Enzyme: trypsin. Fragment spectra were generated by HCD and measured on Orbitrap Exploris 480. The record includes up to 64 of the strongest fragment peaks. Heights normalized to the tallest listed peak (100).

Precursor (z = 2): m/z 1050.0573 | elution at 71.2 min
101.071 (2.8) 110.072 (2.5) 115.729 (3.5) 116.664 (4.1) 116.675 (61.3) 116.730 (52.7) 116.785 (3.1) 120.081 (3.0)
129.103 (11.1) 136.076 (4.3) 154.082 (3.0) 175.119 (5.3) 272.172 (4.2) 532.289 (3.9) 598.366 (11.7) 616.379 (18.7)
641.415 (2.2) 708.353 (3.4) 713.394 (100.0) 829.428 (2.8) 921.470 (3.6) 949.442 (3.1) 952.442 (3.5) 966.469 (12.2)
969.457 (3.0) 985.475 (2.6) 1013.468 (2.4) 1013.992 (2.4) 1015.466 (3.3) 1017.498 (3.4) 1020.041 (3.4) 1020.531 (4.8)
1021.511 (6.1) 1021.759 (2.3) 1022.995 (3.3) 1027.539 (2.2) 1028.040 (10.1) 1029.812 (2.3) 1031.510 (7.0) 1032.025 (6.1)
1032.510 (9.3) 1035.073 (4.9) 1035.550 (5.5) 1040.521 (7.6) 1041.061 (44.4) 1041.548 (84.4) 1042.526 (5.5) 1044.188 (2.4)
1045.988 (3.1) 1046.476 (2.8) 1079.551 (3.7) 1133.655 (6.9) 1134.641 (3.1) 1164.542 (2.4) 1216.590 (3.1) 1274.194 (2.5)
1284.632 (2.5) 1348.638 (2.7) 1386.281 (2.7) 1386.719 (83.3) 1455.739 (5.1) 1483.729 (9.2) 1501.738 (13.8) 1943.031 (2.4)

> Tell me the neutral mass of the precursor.
M = (m/z − 1.00728) × 2 = 2098.100 Da.

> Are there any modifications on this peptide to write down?
Yes. Present: deamidation on N6.

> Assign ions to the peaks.
y1 +R 175.119; y2 +P 272.172; y4 +PY 532.289; y8 966.469; y9 +L 1079.551; y12 +GLH 1386.719; y13 +N[Deamidated] 1501.738; y14^2 +R 829.428; b5 598.366; b6 +N[Deamidated] 713.394; b10 1133.655; y8-17 949.442; y13-18 1483.729; precursor-18^2 1041.061; precursor-17^2 1041.548; imm. H 110.072; imm. Y 136.076

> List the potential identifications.
LTLNRN[Deamidated]GLHLPSYSPYPR - almost certain, 99%

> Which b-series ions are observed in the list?
b5, b6 and b10.